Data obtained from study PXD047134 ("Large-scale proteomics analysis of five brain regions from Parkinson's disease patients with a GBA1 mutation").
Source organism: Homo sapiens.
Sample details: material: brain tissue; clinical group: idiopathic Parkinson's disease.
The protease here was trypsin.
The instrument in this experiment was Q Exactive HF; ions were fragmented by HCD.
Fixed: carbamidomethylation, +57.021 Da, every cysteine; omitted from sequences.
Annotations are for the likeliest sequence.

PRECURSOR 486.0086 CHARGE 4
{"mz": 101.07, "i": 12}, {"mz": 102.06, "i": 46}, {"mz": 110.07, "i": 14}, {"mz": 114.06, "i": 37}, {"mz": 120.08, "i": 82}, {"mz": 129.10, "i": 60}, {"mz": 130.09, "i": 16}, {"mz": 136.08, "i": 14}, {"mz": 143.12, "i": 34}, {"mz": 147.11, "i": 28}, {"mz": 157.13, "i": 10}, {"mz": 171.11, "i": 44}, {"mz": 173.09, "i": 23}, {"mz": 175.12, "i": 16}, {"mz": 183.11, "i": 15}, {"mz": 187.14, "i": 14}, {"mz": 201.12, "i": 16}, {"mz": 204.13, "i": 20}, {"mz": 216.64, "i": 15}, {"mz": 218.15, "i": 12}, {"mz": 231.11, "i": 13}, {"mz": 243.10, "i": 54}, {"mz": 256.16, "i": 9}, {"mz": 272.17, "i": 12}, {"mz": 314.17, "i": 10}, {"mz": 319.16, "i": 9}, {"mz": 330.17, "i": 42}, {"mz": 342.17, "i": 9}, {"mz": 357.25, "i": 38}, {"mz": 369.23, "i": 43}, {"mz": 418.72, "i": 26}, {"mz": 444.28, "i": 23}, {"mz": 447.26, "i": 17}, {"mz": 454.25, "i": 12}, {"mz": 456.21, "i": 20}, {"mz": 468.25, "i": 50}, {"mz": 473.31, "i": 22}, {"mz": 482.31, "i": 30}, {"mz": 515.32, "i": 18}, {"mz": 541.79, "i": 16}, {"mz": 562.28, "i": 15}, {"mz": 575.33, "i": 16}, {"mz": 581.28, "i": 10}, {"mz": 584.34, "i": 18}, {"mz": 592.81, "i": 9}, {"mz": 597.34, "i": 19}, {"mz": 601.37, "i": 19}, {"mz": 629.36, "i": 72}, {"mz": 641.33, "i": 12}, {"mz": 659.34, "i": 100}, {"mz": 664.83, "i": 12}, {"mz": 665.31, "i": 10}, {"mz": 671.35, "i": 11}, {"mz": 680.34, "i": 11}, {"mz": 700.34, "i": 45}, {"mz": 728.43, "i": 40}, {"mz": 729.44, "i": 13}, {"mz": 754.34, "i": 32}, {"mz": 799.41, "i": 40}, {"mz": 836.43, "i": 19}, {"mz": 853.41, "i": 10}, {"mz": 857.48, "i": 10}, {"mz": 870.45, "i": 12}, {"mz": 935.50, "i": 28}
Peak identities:
mz,ion
659.34,y6
120.08,F immonium
129.10,y1-H2O
468.25,b9 2+
102.06,E immonium
330.17,y6 2+
147.11,y1
935.50,b9
418.72,b8 2+
204.13,y2
456.21,internal PDKD
836.43,b8
447.26,y4
541.79,b10 2+
130.09,y1-NH3
562.28,y5
110.07,H immonium
454.25,y13 3+
641.33,y6-H2O
680.34,b6
581.28,b5
256.16,internal VVG
319.16,y3
Best hit: KEGHEVVGVFTVPDKDGK, confident
PTMs: none
Elemental formula: C86H137N23O28
Monoisotopic mass: 1940.0003 Da
Precursor error: +2.5 ppm
Bond coverage: 11 of 17
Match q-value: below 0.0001
Source protein: Cytosolic 10-formyltetrahydrofolate dehydrogenase (ALDH1L1, O75891)
Location: 21-38
Protein's organism: Homo sapiens
Order taken from the database: K1-E5, V7-G8, T11-V12